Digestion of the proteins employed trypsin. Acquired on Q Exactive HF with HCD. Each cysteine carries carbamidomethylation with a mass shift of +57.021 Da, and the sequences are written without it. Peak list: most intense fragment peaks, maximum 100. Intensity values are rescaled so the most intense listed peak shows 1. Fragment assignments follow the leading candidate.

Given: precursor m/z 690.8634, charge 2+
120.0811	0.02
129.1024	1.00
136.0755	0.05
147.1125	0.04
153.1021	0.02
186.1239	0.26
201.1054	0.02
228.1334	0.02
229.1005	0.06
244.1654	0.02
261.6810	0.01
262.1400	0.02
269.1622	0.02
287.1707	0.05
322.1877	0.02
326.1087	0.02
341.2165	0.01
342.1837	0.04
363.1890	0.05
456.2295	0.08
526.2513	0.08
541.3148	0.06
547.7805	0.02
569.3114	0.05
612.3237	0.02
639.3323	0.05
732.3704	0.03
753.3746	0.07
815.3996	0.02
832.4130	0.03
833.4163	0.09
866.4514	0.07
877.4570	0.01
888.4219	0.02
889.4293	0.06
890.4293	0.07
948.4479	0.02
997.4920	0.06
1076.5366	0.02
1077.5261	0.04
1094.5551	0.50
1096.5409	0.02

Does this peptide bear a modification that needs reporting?
Nope.

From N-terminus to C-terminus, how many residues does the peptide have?
12 amino acid residues.

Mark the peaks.
147.11 -> y1 +K, 262.14 -> y2 +D, 363.19 -> y3 +T, 526.25 -> y4 +Y, 639.33 -> y5 +L, 753.37 -> y6 +N, 866.45 -> y7 +I, 997.49 -> y8 +M, 1094.56 -> y9 +P, 547.78 -> y9^2, 287.17 -> b3 +TGK, 129.10 -> y1-H2O, 1076.54 -> y9-H2O, 1077.53 -> y9-NH3, 269.16 -> b3-H2O, 341.22 -> int(INL), 342.18 -> int(PMI), 456.23 -> int(PMIN), 569.31 -> int(PMINL), 732.37 -> int(PMINLY), 136.08 -> immonium Y

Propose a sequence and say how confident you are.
{"TGKPMINLYTDK": "99%"}

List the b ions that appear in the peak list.
b3.

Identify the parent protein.
TATA-binding protein-associated factor 2N (TAF15, Q92804), residues 266 to 277.